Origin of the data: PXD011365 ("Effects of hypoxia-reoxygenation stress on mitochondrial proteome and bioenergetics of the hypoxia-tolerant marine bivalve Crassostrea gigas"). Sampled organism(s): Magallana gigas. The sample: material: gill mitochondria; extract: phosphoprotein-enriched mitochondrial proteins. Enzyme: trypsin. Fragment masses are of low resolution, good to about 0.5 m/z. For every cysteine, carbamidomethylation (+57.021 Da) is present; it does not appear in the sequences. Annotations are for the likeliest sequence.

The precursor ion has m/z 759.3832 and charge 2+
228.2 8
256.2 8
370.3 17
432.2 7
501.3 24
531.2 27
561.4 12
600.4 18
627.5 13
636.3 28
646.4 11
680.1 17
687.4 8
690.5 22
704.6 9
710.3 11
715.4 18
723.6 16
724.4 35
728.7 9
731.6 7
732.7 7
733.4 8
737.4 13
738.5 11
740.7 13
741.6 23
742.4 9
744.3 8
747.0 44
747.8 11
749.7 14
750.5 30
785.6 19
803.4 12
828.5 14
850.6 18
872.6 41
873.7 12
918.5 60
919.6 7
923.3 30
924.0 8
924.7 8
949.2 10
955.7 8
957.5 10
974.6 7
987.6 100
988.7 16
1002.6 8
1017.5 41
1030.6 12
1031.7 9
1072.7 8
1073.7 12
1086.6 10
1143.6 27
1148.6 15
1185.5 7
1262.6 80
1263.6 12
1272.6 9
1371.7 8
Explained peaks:
| m/z | ion |
|---|---|
| 785.6 | y7 |
| 872.6 | y8 |
| 987.6 | y9 |
| 1086.6 | y10 |
| 1143.6 | y11 |
| 636.3 | y12++ |
| 432.2 | b4 |
| 531.2 | b5 |
| 646.4 | b6 |
| 733.4 | b7 |
| 1272.6 | b12 |
| 1371.7 | b13 |
| 228.2 | y2-H2O |
| 627.5 | y12-H2O++ |
| 750.5 | prec-H2O++ |
| 873.7 | y8 isotope |
| 988.7 | y9 isotope |
Candidates, best first:
* DMQGVDSPVMLVVK (0.90)
Monoisotopic mass: 1516.7629 Da
Precursor mass error: -7.3 ppm
Intensity explained: 32%
Protein: Oxidation resistance protein 1 (A0A8W8NI13)
Location: 859-872
Species: Magallana gigas
Order taken from the database: D1-M2, P8-V12